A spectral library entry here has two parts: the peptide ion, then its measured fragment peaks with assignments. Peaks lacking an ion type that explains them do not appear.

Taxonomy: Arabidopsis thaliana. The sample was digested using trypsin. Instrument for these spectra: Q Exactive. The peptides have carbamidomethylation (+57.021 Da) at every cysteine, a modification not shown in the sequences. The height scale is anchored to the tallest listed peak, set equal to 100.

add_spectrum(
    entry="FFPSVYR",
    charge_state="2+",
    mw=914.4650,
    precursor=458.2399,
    msms={70.066: (41.6, "Imm-P"), 72.082: (16.4, "Imm-V"), 120.081: (100.0, "Imm-F"), 136.076: (7.9, "Imm-Y"), 157.098: (2.3, "PS-CO internal"), 158.090: (1.1, "y1-NH3"), 175.119: (11.3, "y1"), 185.092: (5.1, "PS internal"), 217.133: (1.8, "FP-CO internal"), 245.127: (1.1, "FP internal"), 267.149: (17.3, "a2"), 311.171: (6.9, "y5++"), 321.155: (3.3, "y2-NH3"), 338.184: (1.2, "y2"), 437.252: (4.3, "y3"), 524.283: (14.6, "y4"), 604.313: (1.7, "y5-NH3"), 621.335: (25.3, "y5")}
)
Estimated probability: 0.99

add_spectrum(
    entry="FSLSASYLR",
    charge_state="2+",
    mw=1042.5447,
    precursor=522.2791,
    msms={86.097: (68.8, "Imm-L/I"), 120.081: (100.0, "Imm-F"), 136.076: (8.9, "Imm-Y"), 158.092: (2.6, "y1-NH3"), 159.076: (1.4, "SA internal"), 173.128: (9.4, "SL-CO internal"), 175.119: (17.4, "y1"), 183.113: (1.2, "SL-H2O internal"), 201.124: (5.7, "SL internal"), 207.113: (21.8, "a2"), 217.097: (6.4, "b2-H2O"), 235.107: (9.9, "b2"), 251.103: (1.4, "SY internal"), 271.176: (5.5, "y2-NH3"), 288.204: (1.2, "y2"), 330.181: (1.3, "b3-H2O"), 434.241: (2.0, "y3-NH3"), 451.266: (2.3, "y3"), 538.298: (8.8, "y4"), 609.334: (13.4, "y5"), 678.357: (1.9, "y6-H2O"), 696.367: (37.3, "y6"), 809.448: (16.8, "y7"), 878.479: (1.2, "y8-H2O"), 896.486: (15.7, "y8")}
)
Estimated probability: 0.99

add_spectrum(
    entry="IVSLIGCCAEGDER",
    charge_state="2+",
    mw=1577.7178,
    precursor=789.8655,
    msms={173.128: (16.0, "SL-CO internal"), 175.119: (29.9, "y1"), 185.165: (42.8, "a2"), 201.123: (17.6, "SL internal"), 213.159: (35.7, "b2"), 282.181: (45.4, "b3-H2O"), 300.191: (39.3, "b3"), 304.161: (66.9, "y2"), 314.207: (6.1, "SLI internal"), 395.265: (9.5, "b4-H2O"), 413.274: (7.1, "b4"), 476.212: (12.8, "y4"), 605.253: (1.2, "y5"), 676.288: (5.3, "y6"), 836.316: (8.4, "y7"), 996.352: (15.1, "y8"), 1053.371: (100.0, "y9"), 1166.456: (35.0, "y10"), 1366.579: (31.9, "y12")}
)
Estimated probability: 0.99